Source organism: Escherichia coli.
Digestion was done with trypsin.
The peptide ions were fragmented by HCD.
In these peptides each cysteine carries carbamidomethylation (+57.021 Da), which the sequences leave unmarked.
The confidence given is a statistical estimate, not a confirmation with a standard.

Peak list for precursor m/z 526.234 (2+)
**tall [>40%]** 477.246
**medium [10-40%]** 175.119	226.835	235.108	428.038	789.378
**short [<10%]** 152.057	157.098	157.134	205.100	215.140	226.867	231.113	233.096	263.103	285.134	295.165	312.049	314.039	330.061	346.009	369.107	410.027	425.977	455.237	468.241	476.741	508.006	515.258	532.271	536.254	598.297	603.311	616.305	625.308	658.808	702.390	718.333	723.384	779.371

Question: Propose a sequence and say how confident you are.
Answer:
- DFADAELDR	0.90

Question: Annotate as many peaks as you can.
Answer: 175.119 y1, 235.108 a2, 263.103 b2, 532.271 y4, 603.311 y5, 718.333 y6, 789.378 y7

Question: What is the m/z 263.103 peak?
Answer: You are looking at b2 at m/z 263.103, which corresponds to the first 2 residues (DF), charge 1+.

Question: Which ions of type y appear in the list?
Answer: y1, y4, y5, y6 and y7.

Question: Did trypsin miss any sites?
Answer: None were missed.